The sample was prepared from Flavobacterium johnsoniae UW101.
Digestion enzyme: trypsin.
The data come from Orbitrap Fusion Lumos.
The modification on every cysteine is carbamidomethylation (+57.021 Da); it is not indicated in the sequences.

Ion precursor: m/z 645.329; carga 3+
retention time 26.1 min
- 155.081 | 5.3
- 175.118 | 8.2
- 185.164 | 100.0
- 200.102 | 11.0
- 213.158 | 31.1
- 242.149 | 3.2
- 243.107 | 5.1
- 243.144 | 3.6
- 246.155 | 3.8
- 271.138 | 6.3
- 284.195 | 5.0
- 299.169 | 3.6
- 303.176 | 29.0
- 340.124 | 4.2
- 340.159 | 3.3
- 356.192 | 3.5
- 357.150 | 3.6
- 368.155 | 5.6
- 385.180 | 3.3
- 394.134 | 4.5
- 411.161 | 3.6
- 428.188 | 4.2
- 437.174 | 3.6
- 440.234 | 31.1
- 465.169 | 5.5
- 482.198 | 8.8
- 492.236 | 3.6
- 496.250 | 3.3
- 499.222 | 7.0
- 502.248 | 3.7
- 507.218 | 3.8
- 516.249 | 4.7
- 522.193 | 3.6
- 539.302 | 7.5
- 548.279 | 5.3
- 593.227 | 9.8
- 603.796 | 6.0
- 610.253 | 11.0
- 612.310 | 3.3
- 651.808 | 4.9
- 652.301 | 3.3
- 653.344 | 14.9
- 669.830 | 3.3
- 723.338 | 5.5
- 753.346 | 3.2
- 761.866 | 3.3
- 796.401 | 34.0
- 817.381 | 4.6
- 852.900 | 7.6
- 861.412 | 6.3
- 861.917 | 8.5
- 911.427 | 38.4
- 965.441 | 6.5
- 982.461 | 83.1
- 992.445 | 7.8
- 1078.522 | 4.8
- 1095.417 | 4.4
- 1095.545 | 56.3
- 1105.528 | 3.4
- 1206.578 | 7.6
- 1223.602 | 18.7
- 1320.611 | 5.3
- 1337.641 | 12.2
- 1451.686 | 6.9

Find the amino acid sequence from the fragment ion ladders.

For the precursor at m/z 645.329 in charge state 3+, the neutral mass is 1932.965 Da.

y ladder, read from the C-terminal end, beginning with water plus a proton (19.018):
y1 175.118: +156.100 = R
y2 246.155: +71.037 = A
y3 303.176: +57.021 = G
y4 440.234: +137.058 = H
y5 539.302: +99.068 = V
y6 653.344: +114.042 = N
y7 796.401: +143.057 = E(+14.02)
y8 911.427: +115.026 = D
y9 982.461: +71.034 = A
y10 1095.545: +113.084 = L/I
y11 1223.602: +128.057 = Q
y12 1337.641: +114.039 = N
y13 1451.686: +114.045 = N
Delta mass, final y ion to intact peptide (MH+): 482.29 = a gap (residues unknown)

b ions in order from the N-terminus, measured from a proton (1.007):
b2 213.158: +212.151 = a gap (could be L/I + V, in either order)
b3 284.195: +71.037 = A

Across the two ladders, b 284.195 to the complement of y 1451.686: 199.10 = a gap (could be A + Q, in either order)

That gives [212.151 Da]A[199.10 Da]NNQLADE(me)NVHGAR; these steps do not settle the rest. Each L may be isoleucine.

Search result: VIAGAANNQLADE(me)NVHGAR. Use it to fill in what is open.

212.151: VI, 212.152 by calculation
199.10: GAA, 199.096 by calculation
Its calculated mass is 1932.977 Da, and the precursor gives 1932.965.

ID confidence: probable, 90%
Annotation:
175.118	y1
185.164	a2
200.102	internal AGA
213.158	b2
242.149	internal QL
243.107	internal NQ
246.155	y2
271.138	internal AGAA
284.195	b3
303.176	y3
356.192	internal NQL
357.150	internal NNQ
428.188	internal ANNQ
440.234	y4
539.302	y5
548.279	y10++
603.796	y11-NH3++
612.310	y11++
653.344	y6
753.346	y14-NH3++
761.866	y14++
796.401	y7
817.381	y16-NH3++
852.900	y17-NH3++
861.412	y17++
861.917	y17++ isotope
911.427	y8
965.441	y9-NH3
982.461	y9
1078.522	y10-NH3
1095.545	y10
1206.578	y11-NH3
1223.602	y11
1320.611	y12-NH3
1337.641	y12
1451.686	y13